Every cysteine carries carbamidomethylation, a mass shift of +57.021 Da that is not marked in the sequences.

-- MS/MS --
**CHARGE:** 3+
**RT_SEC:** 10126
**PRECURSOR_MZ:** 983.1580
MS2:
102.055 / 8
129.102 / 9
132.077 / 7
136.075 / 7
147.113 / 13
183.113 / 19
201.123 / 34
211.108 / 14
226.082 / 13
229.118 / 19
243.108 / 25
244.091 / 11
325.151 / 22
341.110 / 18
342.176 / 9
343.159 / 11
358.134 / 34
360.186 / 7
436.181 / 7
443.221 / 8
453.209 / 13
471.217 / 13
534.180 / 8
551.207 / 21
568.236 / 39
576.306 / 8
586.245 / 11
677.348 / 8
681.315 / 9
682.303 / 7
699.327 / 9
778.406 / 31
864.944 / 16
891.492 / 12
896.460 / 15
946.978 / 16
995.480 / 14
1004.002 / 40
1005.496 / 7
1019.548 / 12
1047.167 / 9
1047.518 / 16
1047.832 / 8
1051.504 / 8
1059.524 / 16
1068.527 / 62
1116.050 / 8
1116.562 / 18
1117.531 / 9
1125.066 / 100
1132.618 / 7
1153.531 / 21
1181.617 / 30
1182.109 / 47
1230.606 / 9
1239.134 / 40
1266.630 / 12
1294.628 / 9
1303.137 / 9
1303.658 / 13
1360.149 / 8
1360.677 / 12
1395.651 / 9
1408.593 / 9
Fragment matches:
147.113 → y1 +K
576.306 → y5
677.348 → y6 +T
778.406 → y7 +T
891.492 → y8 +I
1019.548 → y9 +Q
1132.618 → y10 +L
896.460 → y16^2
946.978 → y17^2 +T
1004.002 → y18^2 +N
1068.527 → y19^2 +E
1125.066 → y20^2 +L
1181.617 → y21^2 +I
1239.134 → y22^2 +D
1303.137 → y23^2 +Q
1360.149 → y24^2 +N
229.118 → b2 +EV
343.159 → b3 +N
471.217 → b4 +Q
586.245 → b5 +D
699.327 → b6 +I
129.102 → y1-18
995.480 → y18-17^2
1059.524 → y19-18^2
1116.050 → y20-18^2
1116.562 → y20-17^2
1230.606 → y22-17^2
1294.628 → y23-17^2
211.108 → b2-18
325.151 → b3-18
453.209 → b4-18
568.236 → b5-18
681.315 → b6-18
682.303 → b6-17
102.055 → a1
201.123 → a2
443.221 → a4
243.108 → internal NQ
244.091 → internal QD
342.176 → internal VNQ
358.134 → internal NQD
1182.109 → y21^2 isotope
Putative peptide: EVNQDILENTSSVEQELQITTGRESK
Chance of being right: 0.99
Could also be: n/a
Calculated mass: 2946.4418 Da
Share of listed intensity explained: 77%
Protein match: Protein ELYS (AHCTF1, Q8WYP5)
Position in protein: 1817-1842
Measured neutral mass: 2946.452 Da
Residues whose order the peaks leave open: E1-V2, S11-E16, G22-S25

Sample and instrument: Sample from Homo sapiens. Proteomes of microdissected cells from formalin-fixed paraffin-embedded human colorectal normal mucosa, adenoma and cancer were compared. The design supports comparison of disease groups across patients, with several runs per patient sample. Conditions of this sample: material: colorectal tissue, microdissected cells (FFPE); clinical group: adenoma. The digestion used trypsin. Peptides were fragmented with HCD.